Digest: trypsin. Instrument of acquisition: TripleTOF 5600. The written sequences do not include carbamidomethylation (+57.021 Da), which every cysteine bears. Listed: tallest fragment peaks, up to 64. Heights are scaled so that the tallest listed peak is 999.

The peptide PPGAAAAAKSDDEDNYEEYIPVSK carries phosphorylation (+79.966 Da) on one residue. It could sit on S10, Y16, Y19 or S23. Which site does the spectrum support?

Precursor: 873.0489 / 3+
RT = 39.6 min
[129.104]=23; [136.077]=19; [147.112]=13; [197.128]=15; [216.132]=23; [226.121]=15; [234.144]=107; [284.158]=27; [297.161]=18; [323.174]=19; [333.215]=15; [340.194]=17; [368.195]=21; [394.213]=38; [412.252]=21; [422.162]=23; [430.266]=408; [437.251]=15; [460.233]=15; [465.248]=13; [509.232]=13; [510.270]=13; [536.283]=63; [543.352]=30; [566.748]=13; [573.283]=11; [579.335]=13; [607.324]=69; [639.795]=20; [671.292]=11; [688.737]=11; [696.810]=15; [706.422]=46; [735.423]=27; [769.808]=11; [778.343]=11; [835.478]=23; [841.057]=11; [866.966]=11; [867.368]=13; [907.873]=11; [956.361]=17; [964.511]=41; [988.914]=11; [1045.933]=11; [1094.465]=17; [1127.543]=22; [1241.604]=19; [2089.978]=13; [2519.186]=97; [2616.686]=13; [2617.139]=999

With the modification at S10, the peptide reads PPGAAAAAKS(+79.97)DDEDNYEEYIPVSK. The modification must be on S10, not on Y16, to fit b11++ at 509.232, y9 at 1127.543 and y10 at 1241.604. It is S10, and not Y19, that fits y6 at 706.422, y8 at 964.511 and y9 at 1127.543. When tested against y2 at 234.144, y4 at 430.266 and y6 at 706.422, the placement at S10 holds and the placement at S23 does not.

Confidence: very high, 99%
Fragment matches: 147.112 = y1, 234.144 = y2, 333.215 = y3, 430.266 = y4, 543.352 = y5, 706.422 = y6, 964.511 = y8, 1127.543 = y9, 1241.604 = y10, 323.174 = b4, 394.213 = b5, 465.248 = b6, 536.283 = b7, 607.324 = b8, 735.423 = b9, 509.232 = b11++, 566.748 = b12++, 956.361 = b18++, 1094.465 = b20++, 129.104 = y1-H2O, 216.132 = y2-H2O, 412.252 = y4-H2O, 460.233 = b11-H3PO4++, 639.795 = b14-H3PO4++, 696.810 = b15-H3PO4++, 778.343 = b16-H3PO4++, 988.914 = b19-H3PO4++, 437.251 = a6, 867.368 = precursor-NH3+++, 2617.139 = precursor, 197.128 = int PV, 226.121 = int PGA, 368.195 = int PGAAA, 136.077 = Y immonium